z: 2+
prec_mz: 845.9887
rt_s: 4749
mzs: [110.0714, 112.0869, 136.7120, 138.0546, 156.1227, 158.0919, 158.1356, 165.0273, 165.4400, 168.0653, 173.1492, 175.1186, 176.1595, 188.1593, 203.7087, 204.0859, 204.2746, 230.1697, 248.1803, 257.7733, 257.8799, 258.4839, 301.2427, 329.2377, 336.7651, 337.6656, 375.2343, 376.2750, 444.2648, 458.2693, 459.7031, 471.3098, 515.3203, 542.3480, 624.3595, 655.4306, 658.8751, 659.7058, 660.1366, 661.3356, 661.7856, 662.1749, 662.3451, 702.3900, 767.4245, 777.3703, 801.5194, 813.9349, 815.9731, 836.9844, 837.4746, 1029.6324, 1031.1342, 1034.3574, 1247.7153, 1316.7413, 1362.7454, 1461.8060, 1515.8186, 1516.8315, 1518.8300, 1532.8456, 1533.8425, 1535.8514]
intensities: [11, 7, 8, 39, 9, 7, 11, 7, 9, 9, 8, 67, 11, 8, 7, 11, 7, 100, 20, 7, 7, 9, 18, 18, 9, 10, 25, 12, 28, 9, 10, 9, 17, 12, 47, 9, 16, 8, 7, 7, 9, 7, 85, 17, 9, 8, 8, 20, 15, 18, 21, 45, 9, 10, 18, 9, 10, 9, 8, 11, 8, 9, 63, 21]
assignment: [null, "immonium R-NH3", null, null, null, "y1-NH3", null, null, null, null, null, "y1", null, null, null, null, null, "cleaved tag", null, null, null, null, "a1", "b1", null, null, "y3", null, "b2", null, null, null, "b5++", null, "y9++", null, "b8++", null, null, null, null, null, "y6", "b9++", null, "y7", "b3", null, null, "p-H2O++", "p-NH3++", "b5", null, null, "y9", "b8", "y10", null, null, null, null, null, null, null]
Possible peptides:
  [+229.1629]-VDK[+229.1629]LDASESLR: confident
Mods: a TMT 6/10/11-plex tag on the N-terminus and a TMT 6/10/11-plex tag on K3
Formula: C67[13C]8H129N17[15N]2O24
Share of listed intensity explained: 54%
Cleavages seen: 8 of 10
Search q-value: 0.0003

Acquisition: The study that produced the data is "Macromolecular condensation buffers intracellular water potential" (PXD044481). Taxonomy: Mus musculus. Primary mouse lung fibroblasts were adapted for two weeks to different temperatures and medium osmolarities to study proteome and phosphoproteome adaptation to changes in water potential. Ten samples (five conditions in duplicate) were TMT-labelled, pooled and fractionated. Sample details: material: primary lung fibroblasts; tmt channels: control, hypoosmotic, hyperosmotic, low temperature, high temperature (duplicates) mixed in one run. Protease: trypsin. Recorded with HCD fragmentation (instrument: Q Exactive).